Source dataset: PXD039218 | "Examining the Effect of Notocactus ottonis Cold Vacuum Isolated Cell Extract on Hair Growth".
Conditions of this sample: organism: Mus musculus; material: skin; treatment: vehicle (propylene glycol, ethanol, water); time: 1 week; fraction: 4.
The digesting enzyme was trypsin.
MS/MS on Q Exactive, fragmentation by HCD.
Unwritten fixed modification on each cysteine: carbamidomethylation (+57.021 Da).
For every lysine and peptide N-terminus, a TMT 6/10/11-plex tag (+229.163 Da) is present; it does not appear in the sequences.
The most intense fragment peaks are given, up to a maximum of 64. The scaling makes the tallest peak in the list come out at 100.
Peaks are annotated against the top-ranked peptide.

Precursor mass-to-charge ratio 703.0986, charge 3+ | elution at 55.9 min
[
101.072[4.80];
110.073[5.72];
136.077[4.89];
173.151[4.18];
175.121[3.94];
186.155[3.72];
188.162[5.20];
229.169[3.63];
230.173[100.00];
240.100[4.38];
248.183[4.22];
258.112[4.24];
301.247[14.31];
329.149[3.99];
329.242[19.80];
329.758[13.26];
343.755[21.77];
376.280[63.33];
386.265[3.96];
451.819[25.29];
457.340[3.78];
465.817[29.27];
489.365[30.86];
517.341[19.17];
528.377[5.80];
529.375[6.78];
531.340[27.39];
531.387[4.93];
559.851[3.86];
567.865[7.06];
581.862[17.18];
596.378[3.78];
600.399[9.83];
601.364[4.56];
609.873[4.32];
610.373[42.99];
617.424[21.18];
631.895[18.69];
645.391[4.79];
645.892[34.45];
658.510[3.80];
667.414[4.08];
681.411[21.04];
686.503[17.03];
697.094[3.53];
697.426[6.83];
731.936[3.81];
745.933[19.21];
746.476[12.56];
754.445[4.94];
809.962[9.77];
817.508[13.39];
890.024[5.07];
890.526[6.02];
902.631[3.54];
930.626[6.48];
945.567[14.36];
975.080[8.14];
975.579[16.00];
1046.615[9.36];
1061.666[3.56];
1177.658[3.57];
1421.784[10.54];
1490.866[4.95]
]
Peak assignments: 376.28 -> y1 +K; 489.37 -> y2 +I; 617.42 -> y3 +Q; 817.51 -> y5 +AE; 945.57 -> y7 +GA; 1046.62 -> y8 +T; 1177.66 -> y9 +M; 1421.78 -> y11 +PF; 890.02 -> y12++ +K; 329.24 -> b1 +V; 686.50 -> b2 +K; 343.76 -> b2++; 930.63 -> b4 +PF; 465.82 -> b4++; 1061.67 -> b5 +M; 531.34 -> b5++; 581.86 -> b6++ +T; 610.37 -> b7++ +G; 645.89 -> b8++ +A; 681.41 -> b9++ +A; 1490.87 -> b10 +E; 745.93 -> b10++; 809.96 -> b11++ +Q; 600.40 -> y3-NH3; 601.36 -> b7-H2O++; 301.25 -> a1; 658.51 -> a2; 902.63 -> a4; 697.09 -> precursor-H2O+++; 697.43 -> precursor-NH3+++; 240.10 -> EQ-H2O internal; 258.11 -> EQ internal; 329.15 -> AEQ internal; 101.07 -> Q immonium; 230.17 -> cleaved tag; 890.53 -> y12++ iso1
Candidates:
* VKPFMTGAAEQIK (prob. 0.99)
Formula: C88[13C]12H166N19[15N]3O24S; Theoretical neutral mass: 2106.2480 Da; Error: +12.3 ppm; Matched intensity: 75%; Bond coverage: 11 of 12; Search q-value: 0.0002; Source protein: Translationally-controlled tumor protein (Tpt1, P63028); Location: 111-123; Observed mass: 2106.274 Da